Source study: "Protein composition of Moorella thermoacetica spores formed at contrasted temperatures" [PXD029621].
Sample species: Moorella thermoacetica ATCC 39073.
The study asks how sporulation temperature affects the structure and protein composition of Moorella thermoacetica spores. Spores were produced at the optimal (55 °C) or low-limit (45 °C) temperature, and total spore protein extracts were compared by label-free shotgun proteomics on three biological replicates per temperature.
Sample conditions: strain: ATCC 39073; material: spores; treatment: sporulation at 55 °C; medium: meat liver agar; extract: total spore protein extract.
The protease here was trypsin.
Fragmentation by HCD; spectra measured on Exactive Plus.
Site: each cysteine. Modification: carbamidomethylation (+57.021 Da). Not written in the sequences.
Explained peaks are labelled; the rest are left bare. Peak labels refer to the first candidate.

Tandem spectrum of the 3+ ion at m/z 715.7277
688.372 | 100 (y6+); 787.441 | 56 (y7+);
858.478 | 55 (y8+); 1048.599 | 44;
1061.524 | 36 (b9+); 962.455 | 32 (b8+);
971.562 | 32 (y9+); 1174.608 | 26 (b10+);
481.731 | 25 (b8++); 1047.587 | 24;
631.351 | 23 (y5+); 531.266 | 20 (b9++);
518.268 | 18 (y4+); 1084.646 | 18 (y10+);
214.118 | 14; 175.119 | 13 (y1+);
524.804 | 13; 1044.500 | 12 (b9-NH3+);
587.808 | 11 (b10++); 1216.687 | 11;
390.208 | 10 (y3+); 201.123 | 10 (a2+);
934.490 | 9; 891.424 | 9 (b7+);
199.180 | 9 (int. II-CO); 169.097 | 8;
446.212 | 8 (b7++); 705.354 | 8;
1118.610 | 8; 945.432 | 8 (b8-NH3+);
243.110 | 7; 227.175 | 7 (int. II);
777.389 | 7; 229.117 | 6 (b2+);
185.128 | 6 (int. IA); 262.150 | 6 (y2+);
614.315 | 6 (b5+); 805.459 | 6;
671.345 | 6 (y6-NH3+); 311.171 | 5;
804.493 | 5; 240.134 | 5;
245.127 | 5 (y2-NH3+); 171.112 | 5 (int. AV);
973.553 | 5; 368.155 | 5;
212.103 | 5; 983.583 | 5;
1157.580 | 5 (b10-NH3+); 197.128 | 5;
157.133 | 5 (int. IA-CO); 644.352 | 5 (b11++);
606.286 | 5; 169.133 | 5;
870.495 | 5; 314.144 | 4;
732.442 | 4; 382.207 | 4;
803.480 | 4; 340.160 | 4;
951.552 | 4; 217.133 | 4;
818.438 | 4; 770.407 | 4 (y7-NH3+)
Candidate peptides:
  DLQKEYNAVIIAVGLQQSR | secure
Mods: none
Monoisotopic mass: 2144.1590 Da
Precursor error: +1.1 ppm
Matched intensity: 71%
Bonds covered: 14 of 18
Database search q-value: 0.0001